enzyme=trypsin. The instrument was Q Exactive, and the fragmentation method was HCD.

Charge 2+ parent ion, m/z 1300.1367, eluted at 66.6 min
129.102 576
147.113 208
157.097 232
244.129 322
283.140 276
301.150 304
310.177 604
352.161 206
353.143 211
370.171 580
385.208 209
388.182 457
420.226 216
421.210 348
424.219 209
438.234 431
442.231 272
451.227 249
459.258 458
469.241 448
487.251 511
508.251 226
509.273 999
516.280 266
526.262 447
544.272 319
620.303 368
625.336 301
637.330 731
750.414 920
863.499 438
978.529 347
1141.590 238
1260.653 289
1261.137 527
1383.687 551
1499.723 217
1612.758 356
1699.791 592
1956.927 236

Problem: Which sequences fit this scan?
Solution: GVSSGVGVSGISGGN[Deamidated]GANYDILQAQYK, 0.95

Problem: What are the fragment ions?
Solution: y4 (509.273), y6 (750.414), y5 (637.330), y2 (310.177), y16 (1699.791), b5-H2O (370.171), a2 (129.102), y12 (1383.687), b6 (487.251), a6 (459.258), b5 (388.182), b6-H2O (469.241), b7-H2O (526.262), y7 (863.499), y3 (438.234), y5-NH3 (620.303), y15 (1612.758), y3-NH3 (421.210), y8 (978.529), b3 (244.129), b7 (544.272), int. SGVG (301.150), b8-H2O (625.336), a7 (516.280), y9 (1141.590), y19 (1956.927), b2 (157.097), y3-H2O (420.226), y1 (147.113)

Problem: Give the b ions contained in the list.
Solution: b2, b3, b5, b6 and b7.

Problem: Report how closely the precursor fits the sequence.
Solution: The m/z calculates to 1300.1354, so the error is +1.0 ppm.

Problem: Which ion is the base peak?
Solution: Assignment for m/z 509.273: y4, i.e. the last 4 residues (AQYK), charge 1+.

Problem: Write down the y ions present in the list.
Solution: y1, y2, y3, y4, y5, y6, y7, y8, y9, y12, y15, y16 and y19.